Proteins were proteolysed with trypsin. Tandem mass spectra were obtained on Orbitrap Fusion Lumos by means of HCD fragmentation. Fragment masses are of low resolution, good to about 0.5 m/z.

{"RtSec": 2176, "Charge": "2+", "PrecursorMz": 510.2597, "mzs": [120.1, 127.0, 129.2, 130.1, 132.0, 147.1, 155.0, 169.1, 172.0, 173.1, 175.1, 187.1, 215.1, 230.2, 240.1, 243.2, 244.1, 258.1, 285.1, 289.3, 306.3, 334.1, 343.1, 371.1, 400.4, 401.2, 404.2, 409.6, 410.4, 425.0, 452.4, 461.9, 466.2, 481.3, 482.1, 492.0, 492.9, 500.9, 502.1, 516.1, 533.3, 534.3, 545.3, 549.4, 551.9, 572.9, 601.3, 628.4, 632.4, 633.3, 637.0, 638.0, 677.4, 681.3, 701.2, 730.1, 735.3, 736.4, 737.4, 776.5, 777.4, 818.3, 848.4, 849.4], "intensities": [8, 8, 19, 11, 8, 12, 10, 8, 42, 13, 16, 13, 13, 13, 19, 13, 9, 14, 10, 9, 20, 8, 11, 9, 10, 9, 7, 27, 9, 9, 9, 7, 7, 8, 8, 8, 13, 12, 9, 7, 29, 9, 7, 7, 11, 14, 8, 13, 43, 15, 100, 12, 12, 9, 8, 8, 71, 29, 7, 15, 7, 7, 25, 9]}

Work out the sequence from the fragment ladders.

Precursor m/z = 510.2597, charge = 2+, neutral mass = 1018.505 Da.

y fragments, read from the C-terminus, starting with one water and one proton (19.018):
y1 175.1: +156.1 = R
y2 306.3: +131.2 = M
y4 533.3: +227.0 = perhaps A + R, or K/Q + V, or L/I + N (order unknown)
y5 632.4: +99.1 = V
y6 735.3: +102.9 = C
y7 848.4: +113.1 = L/I
From the final y ion to the full peptide (MH+): 171.1 = perhaps G + N (order unknown)

For the b series, read from the N-terminus and start from a proton (1.007):
b2 172.0: +171.0 = perhaps G + N (order unknown)
b3 285.1: +113.1 = L/I
b 601.3: +316.2 = perhaps C(+57.02) + R (order unknown)
Delta mass, final b ion to full peptide (MH+ minus water): 400.2 = an unread stretch

Between the cleavages of b 601.3 and y 533.3, by the precursor mass: 114.1 = N
Between the cleavages of b 601.3 and y 306.3, by the precursor mass: 112.9 = L/I

Result: [171.0 Da]LCVNLMR, incomplete where a mass is shown. Read L as L or I.

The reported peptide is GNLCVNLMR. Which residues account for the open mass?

171.0 = GN (calculated 171.064)
Peptide mass: 1018.505 Da (calculated).

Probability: 99%
Assignments:
mz,ion
155.0,b2-NH3
172.0,b2
175.1,y1
285.1,b3
306.3,y2
371.1,b4-NH3
533.3,y4
534.3,y4 M+1
601.3,b6
632.4,y5
633.3,y5 M+1
735.3,y6
736.4,y6 M+1
848.4,y7
849.4,y7 M+1